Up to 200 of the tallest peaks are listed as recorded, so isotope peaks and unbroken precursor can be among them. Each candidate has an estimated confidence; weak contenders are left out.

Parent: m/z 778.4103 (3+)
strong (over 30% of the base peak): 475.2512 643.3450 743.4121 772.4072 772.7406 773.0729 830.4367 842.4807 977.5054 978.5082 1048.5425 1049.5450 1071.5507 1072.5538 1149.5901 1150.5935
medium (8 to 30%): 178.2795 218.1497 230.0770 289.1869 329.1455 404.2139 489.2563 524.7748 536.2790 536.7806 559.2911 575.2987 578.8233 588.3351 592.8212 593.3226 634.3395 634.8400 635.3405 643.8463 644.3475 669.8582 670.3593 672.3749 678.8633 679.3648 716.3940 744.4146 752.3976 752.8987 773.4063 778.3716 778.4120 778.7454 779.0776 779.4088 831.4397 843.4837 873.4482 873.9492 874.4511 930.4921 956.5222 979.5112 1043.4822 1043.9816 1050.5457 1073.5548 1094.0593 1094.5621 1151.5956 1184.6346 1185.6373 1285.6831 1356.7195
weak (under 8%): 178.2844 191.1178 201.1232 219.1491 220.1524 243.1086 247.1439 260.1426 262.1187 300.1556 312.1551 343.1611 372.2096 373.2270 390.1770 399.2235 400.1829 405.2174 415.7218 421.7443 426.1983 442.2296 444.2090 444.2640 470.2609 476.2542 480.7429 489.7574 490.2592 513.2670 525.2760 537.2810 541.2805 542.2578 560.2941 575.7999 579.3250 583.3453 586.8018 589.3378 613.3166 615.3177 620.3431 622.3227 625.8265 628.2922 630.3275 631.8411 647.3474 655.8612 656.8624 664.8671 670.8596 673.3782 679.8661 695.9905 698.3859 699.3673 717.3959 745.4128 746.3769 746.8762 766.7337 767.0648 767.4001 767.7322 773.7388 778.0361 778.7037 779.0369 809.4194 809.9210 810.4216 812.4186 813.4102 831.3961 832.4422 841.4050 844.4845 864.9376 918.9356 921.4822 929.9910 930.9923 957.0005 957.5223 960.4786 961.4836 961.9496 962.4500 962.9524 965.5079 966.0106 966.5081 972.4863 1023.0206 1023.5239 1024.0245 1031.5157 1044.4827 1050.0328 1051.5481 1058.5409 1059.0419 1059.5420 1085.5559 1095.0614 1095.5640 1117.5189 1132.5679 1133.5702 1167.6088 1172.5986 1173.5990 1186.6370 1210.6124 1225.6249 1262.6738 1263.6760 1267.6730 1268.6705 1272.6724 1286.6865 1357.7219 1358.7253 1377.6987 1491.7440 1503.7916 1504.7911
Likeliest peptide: KMLADLAVNDLTAFNQLADAAK (99%)
Molecular formula: C102H169N27O33S | Calculated mass: 2332.2097 Da | Explained intensity: 89% | Bond coverage: 20 of 21 | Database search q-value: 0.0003 | Source protein: Large ribosomal subunit protein bL20 (rplT, P55873) | Protein positions: 93-114 | Measured neutral mass: 2332.209 Da | Order not shown by the fragments: K1-M2
Peak identities: 218.1497 (y2 +AK) | 289.1869 (y3 +A) | 404.2139 (y4 +D) | 475.2512 (y5 +A) | 588.3351 (y6 +L) | 716.3940 (y7 +Q) | 830.4367 (y8 +N) | 415.7218 (y8++) | 977.5054 (y9 +F) | 489.2563 (y9++) | 1048.5425 (y10 +A) | 524.7748 (y10++) | 1149.5901 (y11 +T) | 575.2987 (y11++) | 1262.6738 (y12 +L) | 631.8411 (y12++) | 1377.6987 (y13 +D) | 1491.7440 (y14 +N) | 746.3769 (y14++) | 260.1426 (b2 +KM) | 373.2270 (b3 +L) | 444.2640 (b4 +A) | 559.2911 (b5 +D) | 672.3749 (b6 +L) | 743.4121 (b7 +A) | 372.2096 (b7++) | 842.4807 (b8 +V) | 421.7443 (b8++) | 956.5222 (b9 +N) | 1071.5507 (b10 +D) | 536.2790 (b10++) | 1184.6346 (b11 +L) | 592.8212 (b11++) | 1285.6831 (b12 +T) | 643.3450 (b12++) | 1356.7195 (b13 +A) | 678.8633 (b13++) | 1503.7916 (b14 +F) | 752.3976 (b14++) | 809.4194 (b15++ +N) | 873.4482 (b16++ +Q) | 929.9910 (b17++ +L) | 965.5079 (b18++ +A) | 1023.0206 (b19++ +D) | 1058.5409 (b20++ +A) | 1094.0593 (b21++ +A) | 201.1232 (y2-NH3) | 698.3859 (y7-H2O) | 699.3673 (y7-NH3) | 812.4186 (y8-H2O) | 813.4102 (y8-NH3) | 960.4786 (y9-NH3) | 480.7429 (y9-NH3++) | 1031.5157 (y10-NH3) | 1132.5679 (y11-NH3) | 972.4863 (y19-NH3++) | 541.2805 (b5-H2O) | 1167.6088 (b11-NH3) | 1267.6730 (b12-H2O) | 634.3395 (b12-H2O++) | 669.8582 (b13-H2O++) | 864.9376 (b16-NH3++) | 921.4822 (b17-NH3++) | 957.0005 (b18-NH3++) | 1050.0328 (b20-NH3++) | 1085.5559 (b21-NH3++) | 772.4072 (precursor-H2O+++) | 778.4120 (precursor+++) | 230.0770 (internal ND) | 243.1086 (internal NQ) | 262.1187 (internal FN) | 300.1556 (internal LAD) | 329.1455 (internal VND) | 343.1611 (internal NDL) | 390.1770 (internal FNQ) | 399.2235 (internal DLAV) | 400.1829 (internal AVND) | 442.2296 (internal VNDL) | 444.2090 (internal NDLT) | 405.2174 (y4 isotope) | 476.2542 (y5 isotope) | 489.7574 (y9++ isotope) | 490.2592 (y9++ 2nd isotope) | 525.2760 (y10++ isotope) | 536.7806 (b10++ isotope) | 537.2810 (b10++ 2nd isotope) | 560.2941 (b5 isotope) | 575.7999 (y11++ isotope) | 589.3378 (y6 isotope) | 593.3226 (b11++ isotope) | 634.8400 (b12-H2O++ isotope) | 635.3405 (b12-H2O++ 2nd isotope) | 643.8463 (b12++ isotope) | 644.3475 (b12++ 2nd isotope) | 670.3593 (b13-H2O++ isotope) | 670.8596 (b13-H2O++ 2nd isotope) | 673.3782 (b6 isotope) | 679.3648 (b13++ isotope) | 679.8661 (b13++ 2nd isotope) | 717.3959 (y7 isotope) | 744.4146 (b7 isotope) | 745.4128 (b7 2nd isotope) | 746.8762 (y14++ isotope) | 752.8987 (b14++ isotope) | 772.7406 (precursor-H2O+++ isotope) | 773.0729 (precursor-H2O+++ 2nd isotope) | 773.4063 (precursor-H2O+++ 3rd isotope) | 778.7454 (precursor+++ isotope) | 779.0776 (precursor+++ 2nd isotope) | 779.4088 (precursor+++ 3rd isotope) | 809.9210 (b15++ isotope) | 810.4216 (b15++ 2nd isotope) | 831.4397 (y8 isotope) | 832.4422 (y8 2nd isotope) | 843.4837 (b8 isotope) | 844.4845 (b8 2nd isotope) | 873.9492 (b16++ isotope) | 874.4511 (b16++ 2nd isotope) | 930.4921 (b17++ isotope) | 930.9923 (b17++ 2nd isotope) | 957.5223 (b9 isotope) | 961.4836 (y9-NH3 isotope) | 966.0106 (b18++ isotope) | 966.5081 (b18++ 2nd isotope) | 978.5082 (y9 isotope) | 979.5112 (y9 2nd isotope) | 1023.5239 (b19++ isotope) | 1024.0245 (b19++ 2nd isotope) | 1049.5450 (y10 isotope) | 1050.5457 (y10 2nd isotope) | 1051.5481 (y10 3rd isotope) | 1059.0419 (b20++ isotope) | 1059.5420 (b20++ 2nd isotope) | 1072.5538 (b10 isotope) | 1073.5548 (b10 2nd isotope) | 1094.5621 (b21++ isotope) | 1095.0614 (b21++ 2nd isotope) | 1095.5640 (b21++ 3rd isotope) | 1133.5702 (y11-NH3 isotope) | 1150.5935 (y11 isotope) | 1151.5956 (y11 2nd isotope) | 1185.6373 (b11 isotope) | 1186.6370 (b11 2nd isotope) | 1263.6760 (y12 isotope) | 1268.6705 (b12-H2O isotope) | 1286.6865 (b12 isotope) | 1357.7219 (b13 isotope) | 1358.7253 (b13 2nd isotope) | 1504.7911 (b14 isotope)

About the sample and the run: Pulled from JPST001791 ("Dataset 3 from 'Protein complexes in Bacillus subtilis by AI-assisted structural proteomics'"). Taxon: Bacillus subtilis subsp. subtilis str. 168. Sample conditions: strain: 168; material: cells, soluble proteome; treatment: in-cell crosslinking with DSSO; extract: crosslinked peptides enriched by cation exchange and size exclusion chromatography. The proteins underwent trypsin digestion. Run on Orbitrap Fusion Lumos.